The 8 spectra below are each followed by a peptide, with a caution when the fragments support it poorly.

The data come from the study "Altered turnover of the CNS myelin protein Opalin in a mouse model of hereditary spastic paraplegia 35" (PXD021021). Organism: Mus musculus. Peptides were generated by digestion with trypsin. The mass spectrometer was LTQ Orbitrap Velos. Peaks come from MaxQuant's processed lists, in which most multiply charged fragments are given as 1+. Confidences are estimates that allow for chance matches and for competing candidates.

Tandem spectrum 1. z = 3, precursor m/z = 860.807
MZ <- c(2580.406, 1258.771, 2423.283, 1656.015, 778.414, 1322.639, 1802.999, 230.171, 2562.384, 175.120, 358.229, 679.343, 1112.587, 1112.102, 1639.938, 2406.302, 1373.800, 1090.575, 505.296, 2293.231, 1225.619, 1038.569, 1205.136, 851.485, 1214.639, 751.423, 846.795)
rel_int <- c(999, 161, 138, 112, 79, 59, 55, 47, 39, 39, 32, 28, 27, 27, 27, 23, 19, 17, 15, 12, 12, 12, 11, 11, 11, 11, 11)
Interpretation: (tmt)-QFC(pam)VPGFQN(deam)NK(tmt)GVTEILR
Confidence: confident
Interpreted peaks:
precursor	2580.406
y9	1258.771
b4	778.414
b9	1322.639
y14	1802.999
whole tag	230.171
y1	175.120
b1	358.229
b3	679.343
y17(2+)	1112.102
b17	2406.302
y10	1373.800
b15(2+)	1090.575
b2	505.296
b16	2293.231
y16(2+)	1038.569
y11(2+)	751.423

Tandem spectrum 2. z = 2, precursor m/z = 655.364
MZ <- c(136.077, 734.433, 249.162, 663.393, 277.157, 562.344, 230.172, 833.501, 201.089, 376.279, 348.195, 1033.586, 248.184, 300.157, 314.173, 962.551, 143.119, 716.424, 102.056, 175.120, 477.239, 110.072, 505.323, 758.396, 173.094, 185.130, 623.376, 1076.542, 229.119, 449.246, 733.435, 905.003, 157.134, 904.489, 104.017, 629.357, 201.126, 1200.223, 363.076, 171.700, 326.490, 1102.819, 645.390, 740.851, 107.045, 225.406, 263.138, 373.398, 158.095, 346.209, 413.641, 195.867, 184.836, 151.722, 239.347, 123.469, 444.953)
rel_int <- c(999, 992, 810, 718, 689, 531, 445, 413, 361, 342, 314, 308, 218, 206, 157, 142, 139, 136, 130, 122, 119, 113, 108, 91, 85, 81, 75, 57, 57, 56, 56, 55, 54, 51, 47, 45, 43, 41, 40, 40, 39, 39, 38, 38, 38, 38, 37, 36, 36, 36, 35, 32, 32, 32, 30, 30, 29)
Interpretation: YLAEVATGEK(tmt)
Confidence: confident
Interpreted peaks:
imm(Y)	136.077
y5	734.433
a2	249.162
y4	663.393
b2	277.157
y3	562.344
whole tag	230.172
y6	833.501
internal AE	201.089
y1	376.279
b3	348.195
y8	1033.586
internal AEV	300.157
internal LAE	314.173
y7	962.551
y5-18	716.424
imm(E)	102.056
b4	477.239
y2	505.323
internal AT	173.094
internal LA	185.130
internal EV	229.119
a4	449.246
internal LA-28	157.134
internal EV-28	201.126

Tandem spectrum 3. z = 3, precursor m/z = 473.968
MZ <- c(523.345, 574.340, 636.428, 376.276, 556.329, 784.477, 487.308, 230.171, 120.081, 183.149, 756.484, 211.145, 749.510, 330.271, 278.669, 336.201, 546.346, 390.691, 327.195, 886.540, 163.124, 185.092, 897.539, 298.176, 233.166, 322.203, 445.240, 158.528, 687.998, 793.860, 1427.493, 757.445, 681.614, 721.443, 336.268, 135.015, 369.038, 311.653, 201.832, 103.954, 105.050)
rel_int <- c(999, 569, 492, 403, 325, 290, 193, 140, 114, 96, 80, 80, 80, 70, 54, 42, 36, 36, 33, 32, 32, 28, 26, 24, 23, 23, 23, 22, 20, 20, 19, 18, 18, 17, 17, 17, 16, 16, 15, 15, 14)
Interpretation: K(tmt)ESPLLFK(tmt)
Confidence: likely
Interpreted peaks:
y2	523.345
b3	574.340
y3	636.428
y1	376.276
b3-18	556.329
b5	784.477
b2	487.308
whole tag	230.171
imm(F)	120.081
internal PL-28	183.149
a5	756.484
internal PL	211.145
y4	749.510
a1	330.271
b3-18(2+)	278.669
b4(2+)	336.201
a3	546.346
b4-18(2+)	327.195
internal SP	185.092
internal SPL	298.176

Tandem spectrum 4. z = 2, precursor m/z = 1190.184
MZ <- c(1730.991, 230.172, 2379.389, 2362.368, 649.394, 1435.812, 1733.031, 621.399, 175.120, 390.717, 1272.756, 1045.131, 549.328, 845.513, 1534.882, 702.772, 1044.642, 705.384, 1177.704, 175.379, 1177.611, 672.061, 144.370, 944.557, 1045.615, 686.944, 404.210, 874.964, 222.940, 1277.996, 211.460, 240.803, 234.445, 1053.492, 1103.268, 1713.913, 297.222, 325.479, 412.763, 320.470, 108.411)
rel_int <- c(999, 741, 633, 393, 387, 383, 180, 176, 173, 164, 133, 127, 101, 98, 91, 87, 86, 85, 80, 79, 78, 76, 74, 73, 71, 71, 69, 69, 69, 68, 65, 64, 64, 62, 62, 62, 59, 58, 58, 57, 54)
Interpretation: QYK(tmt)PVVYSNTIQSLAAIVR
Confidence: probable
Interpreted peaks:
y16	1730.991
whole tag	230.172
precursor	2379.389
b3	649.394
y13	1435.812
a3	621.399
y1	175.120
y12	1272.756
b5	845.513
y14	1534.882
y17(2+)	1044.642
b10(2+)	705.384

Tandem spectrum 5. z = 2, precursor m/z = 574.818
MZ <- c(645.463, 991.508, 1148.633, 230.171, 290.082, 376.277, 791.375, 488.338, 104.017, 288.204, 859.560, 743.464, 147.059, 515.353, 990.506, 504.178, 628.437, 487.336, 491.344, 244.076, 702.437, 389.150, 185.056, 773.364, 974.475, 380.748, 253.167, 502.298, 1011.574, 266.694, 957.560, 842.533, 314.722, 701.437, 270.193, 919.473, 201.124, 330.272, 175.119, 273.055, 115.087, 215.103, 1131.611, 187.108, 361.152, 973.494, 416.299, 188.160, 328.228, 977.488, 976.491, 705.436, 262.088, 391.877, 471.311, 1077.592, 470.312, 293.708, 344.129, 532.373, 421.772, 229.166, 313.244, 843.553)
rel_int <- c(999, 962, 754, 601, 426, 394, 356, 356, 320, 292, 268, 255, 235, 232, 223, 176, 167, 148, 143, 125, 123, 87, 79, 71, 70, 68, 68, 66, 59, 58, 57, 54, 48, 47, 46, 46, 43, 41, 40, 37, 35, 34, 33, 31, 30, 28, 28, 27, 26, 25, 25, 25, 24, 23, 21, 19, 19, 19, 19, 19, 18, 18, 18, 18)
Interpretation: C(pam)DVDIRK(tmt)
Confidence: probable
Interpreted peaks:
y3	645.463
precursor	1148.633
whole tag	230.171
b2	290.082
y1	376.277
y5	859.560
y4-17	743.464
a1	147.059
y2-17	515.353
b4	504.178
y3-17	628.437
b3	389.150
b6	773.364
y4(2+)	380.748
y6-17	957.560
y5-17	842.533
a3	361.152
a2	262.088
y2	532.373
y5-17(2+)	421.772

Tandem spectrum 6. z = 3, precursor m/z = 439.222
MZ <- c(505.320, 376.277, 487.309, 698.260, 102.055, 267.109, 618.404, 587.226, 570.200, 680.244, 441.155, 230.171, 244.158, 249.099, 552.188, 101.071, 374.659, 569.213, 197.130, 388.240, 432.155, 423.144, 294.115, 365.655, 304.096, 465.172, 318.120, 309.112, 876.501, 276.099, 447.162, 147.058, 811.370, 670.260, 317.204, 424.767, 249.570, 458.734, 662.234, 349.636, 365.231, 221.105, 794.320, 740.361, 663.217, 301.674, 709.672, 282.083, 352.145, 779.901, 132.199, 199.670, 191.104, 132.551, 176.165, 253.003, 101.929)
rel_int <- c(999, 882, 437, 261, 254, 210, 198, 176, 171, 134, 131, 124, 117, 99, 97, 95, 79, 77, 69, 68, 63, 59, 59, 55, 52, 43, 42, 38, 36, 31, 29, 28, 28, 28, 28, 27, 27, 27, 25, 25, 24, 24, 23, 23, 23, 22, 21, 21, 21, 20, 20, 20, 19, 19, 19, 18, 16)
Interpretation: EHC(pam)EQLEK(tmt)
Confidence: confident
Interpreted peaks:
y2	505.320
y1	376.277
y2-18	487.309
b5	698.260
a1	102.055
b2	267.109
y3	618.404
b4	570.200
b5-18	680.244
b3	441.155
whole tag	230.171
y2-18(2+)	244.158
b2-18	249.099
b4-18	552.188
imm(Q)	101.071
internal HC(pam)EQ	569.213
internal C(pam)EQ	432.155
b3-18	423.144
internal C(pam)E	304.096
a5	670.260
b5(2+)	349.636
b6-17	794.320

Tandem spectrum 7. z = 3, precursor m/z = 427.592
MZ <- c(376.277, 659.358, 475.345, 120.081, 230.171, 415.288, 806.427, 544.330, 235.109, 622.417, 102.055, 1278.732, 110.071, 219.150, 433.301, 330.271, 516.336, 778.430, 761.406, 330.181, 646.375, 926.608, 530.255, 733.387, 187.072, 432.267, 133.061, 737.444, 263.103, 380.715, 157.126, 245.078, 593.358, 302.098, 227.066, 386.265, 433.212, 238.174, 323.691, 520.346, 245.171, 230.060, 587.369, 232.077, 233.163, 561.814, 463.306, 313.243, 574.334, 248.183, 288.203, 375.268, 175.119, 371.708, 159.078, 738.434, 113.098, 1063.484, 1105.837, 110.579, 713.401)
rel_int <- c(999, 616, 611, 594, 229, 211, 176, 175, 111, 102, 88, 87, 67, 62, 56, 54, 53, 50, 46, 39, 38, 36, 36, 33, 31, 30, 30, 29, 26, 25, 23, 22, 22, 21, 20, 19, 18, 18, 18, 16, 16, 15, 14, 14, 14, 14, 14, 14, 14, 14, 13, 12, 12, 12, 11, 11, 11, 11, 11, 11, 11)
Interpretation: K(tmt)GEDFVK(tmt)
Confidence: likely
Interpreted peaks:
y1	376.277
b4	659.358
y2	475.345
imm(F)	120.081
whole tag	230.171
b2	415.288
b5	806.427
b3	544.330
internal DF-28	235.109
y3	622.417
imm(E)	102.055
a1	330.271
a3	516.336
a5	778.430
b4(2+)	330.181
internal GE	187.072
y4	737.444
internal DF	263.103
internal ED	245.078
internal GED	302.098
internal ED-18	227.066
y2(2+)	238.174
internal GE-28	159.078

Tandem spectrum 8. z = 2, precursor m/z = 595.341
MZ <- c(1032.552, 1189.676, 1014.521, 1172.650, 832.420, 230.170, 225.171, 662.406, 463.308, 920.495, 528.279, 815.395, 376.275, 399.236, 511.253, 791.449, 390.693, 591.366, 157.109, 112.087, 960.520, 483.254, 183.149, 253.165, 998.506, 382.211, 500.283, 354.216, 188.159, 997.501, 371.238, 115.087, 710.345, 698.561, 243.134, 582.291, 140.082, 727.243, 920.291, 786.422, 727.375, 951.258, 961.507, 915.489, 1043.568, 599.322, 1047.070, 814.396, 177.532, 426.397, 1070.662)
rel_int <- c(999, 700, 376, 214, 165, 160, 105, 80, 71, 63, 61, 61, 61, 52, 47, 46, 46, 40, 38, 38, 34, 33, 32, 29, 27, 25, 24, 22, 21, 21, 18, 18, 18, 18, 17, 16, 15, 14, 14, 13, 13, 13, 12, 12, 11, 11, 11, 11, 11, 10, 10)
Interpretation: RLEEAQSK(tmt)
Confidence: confident
Interpreted peaks:
precursor	1189.676
whole tag	230.170
y4	662.406
y2	463.308
y6	920.495
b4	528.279
y1	376.275
b3	399.236
b4-17	511.253
y5	791.449
y3	591.366
imm(R-17)	112.087
b2-17	253.165
b3-17	382.211
a4	500.283
a3	371.238
b6-17	710.345
b5-17	582.291
b6	727.375
b5	599.322
b7	814.396